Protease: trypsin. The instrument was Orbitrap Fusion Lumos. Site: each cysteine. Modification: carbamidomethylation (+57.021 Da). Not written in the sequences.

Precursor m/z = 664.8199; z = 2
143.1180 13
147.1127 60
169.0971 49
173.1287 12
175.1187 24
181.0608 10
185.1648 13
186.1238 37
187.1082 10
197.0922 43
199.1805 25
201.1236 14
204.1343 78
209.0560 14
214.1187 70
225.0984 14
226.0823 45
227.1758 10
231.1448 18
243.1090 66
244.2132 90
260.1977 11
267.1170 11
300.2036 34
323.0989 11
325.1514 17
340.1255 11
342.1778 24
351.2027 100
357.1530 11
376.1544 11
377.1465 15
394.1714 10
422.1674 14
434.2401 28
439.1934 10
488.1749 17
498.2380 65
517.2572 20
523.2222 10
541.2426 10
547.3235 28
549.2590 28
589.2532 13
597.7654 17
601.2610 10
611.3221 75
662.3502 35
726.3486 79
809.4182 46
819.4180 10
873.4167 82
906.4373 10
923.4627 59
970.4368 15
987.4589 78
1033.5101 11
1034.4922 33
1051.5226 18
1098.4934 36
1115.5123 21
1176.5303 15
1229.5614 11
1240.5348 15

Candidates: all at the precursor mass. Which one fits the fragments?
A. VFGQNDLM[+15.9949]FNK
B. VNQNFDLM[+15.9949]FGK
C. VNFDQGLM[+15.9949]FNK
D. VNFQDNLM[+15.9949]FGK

VNQNFDLM[+15.9949]FGK, labeled B.

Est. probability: 0.99
Assignments: 351.2027: y3+ | 873.4167: y7+ | 726.3486: y6+ | 204.1343: y2+ | 987.4589: y8+ | 611.3221: y5+ | 214.1187: b2+ | 243.1090: int(NQ) | 498.2380: y4+ | 147.1127: y1+ | 923.4627: y8-CH4SO+ | 809.4182: y7-CH4SO+ | 197.0922: b2-NH3+ | 186.1238: a2+ | 1098.4934: y9-NH3+ | 662.3502: y6-CH4SO+ | 549.2590: y9-H2O++ | 547.3235: y5-CH4SO+ | 434.2401: y4-CH4SO+ | 342.1778: b3+ | 1115.5123: y9+ | 1051.5226: y9-CH4SO+ | 325.1514: b3-NH3+ | 377.1465: int(NFD) | 970.4368: y8-NH3+ | 357.1530: int(NQN) | 1229.5614: y10+ | 376.1544: int(DLM[+15.9949]) | 439.1934: b4-NH3+ | 523.2222: int(FDLM[+15.9949]) | 187.1082: y2-NH3+